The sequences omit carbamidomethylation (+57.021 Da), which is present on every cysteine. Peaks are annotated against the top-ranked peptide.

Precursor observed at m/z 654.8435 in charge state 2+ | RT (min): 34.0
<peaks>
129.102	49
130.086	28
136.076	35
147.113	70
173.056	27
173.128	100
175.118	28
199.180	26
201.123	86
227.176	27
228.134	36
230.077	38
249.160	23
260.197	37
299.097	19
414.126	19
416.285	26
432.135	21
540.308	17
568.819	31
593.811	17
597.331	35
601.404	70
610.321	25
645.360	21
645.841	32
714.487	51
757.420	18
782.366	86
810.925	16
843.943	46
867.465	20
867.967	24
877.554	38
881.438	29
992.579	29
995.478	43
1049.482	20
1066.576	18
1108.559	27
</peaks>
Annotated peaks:
| m/z | ion |
|---|---|
| 147.113 | y_1 +K |
| 260.197 | y_2 +L |
| 416.285 | y_4 +GV |
| 601.404 | y_6 +GK |
| 714.487 | y_7 +L |
| 877.554 | y_8 +Y |
| 992.579 | y_9 +D |
| 540.308 | y_10++ +S |
| 568.819 | y_11++ +G |
| 597.331 | y_12++ +G |
| 173.056 | b_2 +DG |
| 230.077 | b_3 +G |
| 432.135 | b_5 +SD |
| 1049.482 | b_11 |
| 129.102 | y_1-H2O |
| 130.086 | y_1-NH3 |
| 299.097 | b_4-H2O |
| 414.126 | b_5-H2O |
| 645.841 | p-H2O++ |
| 136.076 | imm(Y) |
Peptide call: DGGSDYLGKGVLK
Reliability: 0.99
Modifications: none; Monoisotopic mass: 1307.6721 Da; Error: +0.2 ppm; Explained intensity: 49%; Backbone bonds with an ion: 10 of 12; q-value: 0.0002; Precursor neutral mass: 1307.672 Da; Residues the ladder does not order: G8-K9, G10-V11

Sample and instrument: Proteins were proteolysed with trypsin. Acquisition instrument: Q Exactive HF.